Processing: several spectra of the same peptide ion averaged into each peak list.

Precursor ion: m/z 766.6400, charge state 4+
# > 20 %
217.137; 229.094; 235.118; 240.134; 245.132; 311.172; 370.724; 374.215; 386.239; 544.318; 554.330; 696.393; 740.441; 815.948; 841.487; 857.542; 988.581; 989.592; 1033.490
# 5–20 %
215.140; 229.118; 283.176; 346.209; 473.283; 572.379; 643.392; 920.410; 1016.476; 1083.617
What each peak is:
  370.724 y8++
  374.215 y4+
  473.283 y5+
  544.318 y6+
  643.392 y7+
  740.441 y8+
  841.487 y9+
  920.410 b8+
  1016.476 b9-NH3+
  1033.490 b9+
  1083.617 y11+
Sequence: YQNTNIEGIYAVGDNTGAVELTPVAVAAGR
How sure: 0.90
Elemental formula: C133H211N37O46
Calculated monoisotopic mass: 3062.5309 Da
Intensity explained: 37%
Backbone bonds with an ion: 9 of 29
Residues whose order the peaks leave open: Y1-G8, Y10-V19, E20-L21, A27-R30

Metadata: The sample originates from Escherichia coli. Ions fragmented via HCD.